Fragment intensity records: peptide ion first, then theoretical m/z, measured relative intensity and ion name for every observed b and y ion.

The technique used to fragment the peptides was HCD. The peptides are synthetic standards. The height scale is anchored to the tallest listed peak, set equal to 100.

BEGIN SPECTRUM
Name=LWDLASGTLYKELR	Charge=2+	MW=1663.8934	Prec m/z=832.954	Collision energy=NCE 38
n | Mass | Intensity % | assignment
---: | ---: | ---: | ---:
1 | 415.198 | 100 | b3
2 | 1066.589 | 97 | y9
3 | 1137.626 | 82 | y10
4 | 1365.737 | 50 | y12
5 | 979.557 | 44 | y8
6 | 288.203 | 41 | y2
7 | 300.171 | 38 | b2
8 | 1250.710 | 31 | y11
9 | 175.119 | 25 | y1
10 | 708.404 | 20 | y5
11 | 821.488 | 16 | y6
12 | 545.341 | 13 | y4
13 | 922.536 | 13 | y7
14 | 417.246 | 8 | y3
15 | 533.798 | 7 | y9^2
16 | 490.282 | 3 | y8^2
17 | 569.317 | 3 | y10^2
18 | 683.372 | 3 | y12^2
19 | 599.319 | 2 | b5
20 | 776.412 | 2 | y13^2
21 | 957.504 | 2 | b9
END SPECTRUM

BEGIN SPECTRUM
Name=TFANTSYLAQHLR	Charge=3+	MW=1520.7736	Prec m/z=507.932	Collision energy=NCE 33
n | Mass | Intensity % | assignment
---: | ---: | ---: | ---:
1 | 624.358 | 100 | y5
2 | 175.119 | 77 | y1
3 | 737.442 | 74 | y6
4 | 987.537 | 56 | y8
5 | 900.505 | 54 | y7
6 | 249.123 | 45 | b2
7 | 288.203 | 43 | y2
8 | 553.320 | 39 | y4
9 | 425.262 | 29 | y3
10 | 1088.585 | 28 | y9
11 | 637.336 | 16 | y11^2
12 | 450.756 | 10 | y7^2
13 | 544.796 | 10 | y9^2
14 | 369.224 | 9 | y6^2
15 | 494.272 | 8 | y8^2
16 | 320.160 | 7 | b3
17 | 312.682 | 5 | y5^2
END SPECTRUM

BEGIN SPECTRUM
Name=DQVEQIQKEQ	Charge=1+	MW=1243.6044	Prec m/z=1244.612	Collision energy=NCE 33
n | Mass | Intensity % | assignment
---: | ---: | ---: | ---:
1 | 244.093 | 100 | b2
2 | 343.161 | 78 | b3
3 | 600.262 | 72 | b5
4 | 472.204 | 67 | b4
5 | 404.214 | 66 | y3
6 | 532.273 | 52 | y4
7 | 713.346 | 51 | b6
8 | 1098.543 | 34 | b9
9 | 645.357 | 25 | y5
10 | 902.458 | 11 | y7
11 | 773.415 | 10 | y6
12 | 841.405 | 8 | b7
13 | 276.119 | 6 | y2
14 | 1001.526 | 5 | y8
15 | 147.076 | 4 | y1
16 | 1129.585 | 3 | y9
17 | 969.500 | 2 | b8
END SPECTRUM

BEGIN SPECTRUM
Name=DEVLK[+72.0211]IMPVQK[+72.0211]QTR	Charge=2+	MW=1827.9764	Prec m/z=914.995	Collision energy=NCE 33
n | Mass | Intensity % | assignment
---: | ---: | ---: | ---:
1 | 928.521 | 100 | y7
2 | 1059.562 | 90 | y8
3 | 175.119 | 85 | y1
4 | 1172.646 | 61 | y9
5 | 344.145 | 46 | b3
6 | 245.077 | 40 | b2
7 | 1372.762 | 26 | y10
8 | 657.345 | 25 | b5
9 | 457.229 | 18 | b4
10 | 1485.846 | 13 | y11
11 | 732.400 | 10 | y5
END SPECTRUM

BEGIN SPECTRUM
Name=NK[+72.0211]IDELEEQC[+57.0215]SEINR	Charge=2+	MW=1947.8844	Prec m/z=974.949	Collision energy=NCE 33
n | Mass | Intensity % | assignment
---: | ---: | ---: | ---:
1 | 315.166 | 100 | b2
2 | 428.250 | 19 | b3
3 | 175.119 | 11 | y1
4 | 289.162 | 10 | y2
5 | 618.321 | 9 | y5
6 | 402.246 | 7 | y3
7 | 543.277 | 7 | b4
8 | 531.289 | 6 | y4
9 | 672.320 | 6 | b5
END SPECTRUM

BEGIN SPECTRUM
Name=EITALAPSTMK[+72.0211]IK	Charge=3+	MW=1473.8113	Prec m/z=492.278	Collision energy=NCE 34
n | Mass | Intensity % | assignment
---: | ---: | ---: | ---:
1 | 779.433 | 100 | y6
2 | 876.486 | 75 | y7
3 | 438.747 | 59 | y7^2
4 | 692.401 | 55 | y5
5 | 460.313 | 50 | y3
6 | 591.353 | 46 | y4
7 | 147.113 | 38 | y1
8 | 415.219 | 32 | b4
9 | 260.197 | 25 | y2
10 | 243.134 | 23 | b2
11 | 947.523 | 14 | y8
12 | 528.303 | 12 | b5
13 | 344.182 | 11 | b3
14 | 599.340 | 7 | b6
15 | 296.180 | 4 | y4^2
END SPECTRUM